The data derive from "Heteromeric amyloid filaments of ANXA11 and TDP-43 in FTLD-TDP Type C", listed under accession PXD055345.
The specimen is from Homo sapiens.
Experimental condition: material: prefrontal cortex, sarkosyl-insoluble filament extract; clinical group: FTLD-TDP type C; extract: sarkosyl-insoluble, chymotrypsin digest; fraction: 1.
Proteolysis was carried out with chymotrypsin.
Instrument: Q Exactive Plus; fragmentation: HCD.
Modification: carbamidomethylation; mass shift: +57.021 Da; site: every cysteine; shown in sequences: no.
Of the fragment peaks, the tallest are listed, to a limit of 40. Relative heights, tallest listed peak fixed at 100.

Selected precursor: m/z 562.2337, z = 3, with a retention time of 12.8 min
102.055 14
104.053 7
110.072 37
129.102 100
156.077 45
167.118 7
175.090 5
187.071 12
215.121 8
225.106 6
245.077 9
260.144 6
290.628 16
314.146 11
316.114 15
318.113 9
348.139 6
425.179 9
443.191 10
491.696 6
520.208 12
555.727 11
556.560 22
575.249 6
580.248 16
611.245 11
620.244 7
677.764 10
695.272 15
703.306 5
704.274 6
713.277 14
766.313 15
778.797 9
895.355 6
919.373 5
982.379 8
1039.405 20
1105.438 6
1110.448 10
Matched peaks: y1 (156.077), imm. H (110.072), prec-NH3+++ (556.560), y10 (1039.405), y5++ (290.628), y5 (580.248), int ADE (316.114), y7 (766.313), y6 (695.272), imm. E (102.055), y14++ (713.277), y10++ (520.208), int AD (187.071), y12-H2O++ (611.245), y3 (314.146), y11++ (555.727), y13++ (677.764), y4 (443.191), y11 (1110.448), y4-H2O (425.179), y15++ (778.797), int MAD (318.113), int DE (245.077), y9 (982.379), y12++ (620.244), imm. M (104.053), b11 (1105.438), b5 (575.249), y8 (895.355), y9++ (491.696), b2 (260.144), y14-H2O++ (704.274), y6++ (348.139), b7 (703.306), b9 (919.373)
First choice: KMADEAGSEADHEGTH
Confidence: very strong
PTMs: none | Explained intensity: 77% | Protein: Fibrinogen alpha chain (FGA, P02671) | Neutral mass: 1683.679 Da | Cleavage: one end was not made by the enzyme | Order not fixed by the main ion series: G14-T15